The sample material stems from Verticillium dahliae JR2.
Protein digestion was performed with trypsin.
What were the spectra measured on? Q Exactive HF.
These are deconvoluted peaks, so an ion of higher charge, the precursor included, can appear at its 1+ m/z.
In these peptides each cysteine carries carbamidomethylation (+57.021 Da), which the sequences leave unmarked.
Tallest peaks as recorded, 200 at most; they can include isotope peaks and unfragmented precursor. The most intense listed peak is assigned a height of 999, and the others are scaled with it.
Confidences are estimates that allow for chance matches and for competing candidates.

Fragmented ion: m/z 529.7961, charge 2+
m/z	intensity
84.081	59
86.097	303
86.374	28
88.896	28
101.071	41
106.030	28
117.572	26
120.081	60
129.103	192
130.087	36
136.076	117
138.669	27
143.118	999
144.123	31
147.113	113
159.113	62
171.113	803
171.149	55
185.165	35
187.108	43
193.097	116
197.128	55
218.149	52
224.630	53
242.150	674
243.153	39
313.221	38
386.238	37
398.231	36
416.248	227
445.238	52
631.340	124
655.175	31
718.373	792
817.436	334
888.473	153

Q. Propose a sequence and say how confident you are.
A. GLAVSTNPTAK
Assignment confidence: 0.99

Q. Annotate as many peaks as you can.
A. 84.081 Imm-K-NH3 | 86.097 Imm-L/I | 129.103 y1-H2O | 130.087 y1-NH3 | 143.118 a2 | 144.123 a2 13C | 147.113 y1 | 159.113 internal-VS-CO | 171.113 b2 | 187.108 internal-VS | 218.149 y2 | 242.150 b3 | 243.153 b3 13C | 416.248 y4 | 631.340 y6 | 718.373 y7 | 817.436 y8 | 888.473 y9

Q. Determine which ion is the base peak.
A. The signal at m/z 143.118 corresponds to a2, namely the first 2 residues (GL), charge 1+, minus CO.

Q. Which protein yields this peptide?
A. Uncharacterized protein (BJF96_g5046, A0A2J8D098), residues 233 to 243 (not unique: other genes encoding it, 1).